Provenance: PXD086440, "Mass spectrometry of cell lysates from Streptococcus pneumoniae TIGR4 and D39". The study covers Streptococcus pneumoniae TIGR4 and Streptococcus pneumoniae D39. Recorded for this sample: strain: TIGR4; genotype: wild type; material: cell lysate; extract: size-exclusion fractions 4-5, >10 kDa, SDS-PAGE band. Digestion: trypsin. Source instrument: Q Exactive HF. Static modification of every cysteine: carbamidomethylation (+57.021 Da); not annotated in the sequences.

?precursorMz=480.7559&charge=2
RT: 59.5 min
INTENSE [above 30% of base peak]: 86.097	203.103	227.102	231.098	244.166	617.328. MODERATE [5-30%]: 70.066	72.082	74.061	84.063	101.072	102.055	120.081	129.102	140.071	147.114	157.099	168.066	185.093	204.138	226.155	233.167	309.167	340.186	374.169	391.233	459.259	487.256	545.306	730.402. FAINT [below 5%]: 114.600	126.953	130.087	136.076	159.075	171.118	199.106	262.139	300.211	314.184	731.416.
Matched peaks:
203.103  a2
231.098  b2
86.097  L/I immonium
244.166  y2
227.102  int PE
617.328  y5
391.233  y3
374.169  int PEF
147.114  y1
120.081  F immonium
70.066  P immonium
74.061  a1
309.167  y5++
129.102  y1-H2O
226.155  y2-H2O
340.186  int ELP
730.402  y6
487.256  int LPEF
102.055  E immonium
199.106  int PE-CO
130.087  y1-NH3
Proposed peptide: TELPEFPK 99%
Formula: C45H69N9O14
Calculated monoisotopic mass: 959.4964 Da
Precursor error: +0.9 ppm
Bond coverage: 5 of 7
Taxon: Streptococcus pneumoniae
Measured neutral mass: 959.497 Da
Stretches of unproven order: T1-E2, P4-E5